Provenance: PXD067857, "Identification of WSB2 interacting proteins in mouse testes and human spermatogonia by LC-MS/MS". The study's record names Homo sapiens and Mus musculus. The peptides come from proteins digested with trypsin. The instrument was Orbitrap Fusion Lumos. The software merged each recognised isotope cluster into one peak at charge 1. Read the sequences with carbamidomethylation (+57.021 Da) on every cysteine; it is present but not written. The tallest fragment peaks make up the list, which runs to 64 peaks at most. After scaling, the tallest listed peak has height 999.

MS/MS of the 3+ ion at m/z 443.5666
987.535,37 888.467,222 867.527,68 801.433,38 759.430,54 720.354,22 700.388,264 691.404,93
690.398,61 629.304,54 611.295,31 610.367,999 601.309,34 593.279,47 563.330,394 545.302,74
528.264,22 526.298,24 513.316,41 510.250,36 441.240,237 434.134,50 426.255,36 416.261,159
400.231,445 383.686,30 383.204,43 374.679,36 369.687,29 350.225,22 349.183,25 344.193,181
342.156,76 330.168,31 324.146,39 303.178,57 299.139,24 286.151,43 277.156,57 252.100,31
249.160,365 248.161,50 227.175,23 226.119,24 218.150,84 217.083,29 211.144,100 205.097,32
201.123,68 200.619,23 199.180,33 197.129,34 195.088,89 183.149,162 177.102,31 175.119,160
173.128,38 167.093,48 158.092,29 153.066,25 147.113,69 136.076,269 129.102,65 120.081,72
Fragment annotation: {"563.33": "y4", "700.39": "y5", "888.47": "y7", "175.12": "y1", "416.26": "y3", "195.09": "b2", "342.16": "b3", "120.08": "imm(F)", "303.18": "y2", "629.30": "b6", "167.09": "a2", "286.15": "y2-NH3", "324.15": "b3-H2O", "801.43": "y6", "987.54": "y8", "510.25": "b5-H2O", "374.68": "b7-H2O 2+", "601.31": "a6", "611.30": "b6-H2O", "383.69": "b7 2+", "158.09": "y1-NH3"}
Assignment: HGFVSTHFLQR
Assignment confidence: confident, 99%
Other possibilities: none found
Mods: none | Error: -0.4 ppm | Backbone bonds with an ion: 9 of 10 | Measured neutral mass: 1327.678 Da | Order not shown by the fragments: H1-G2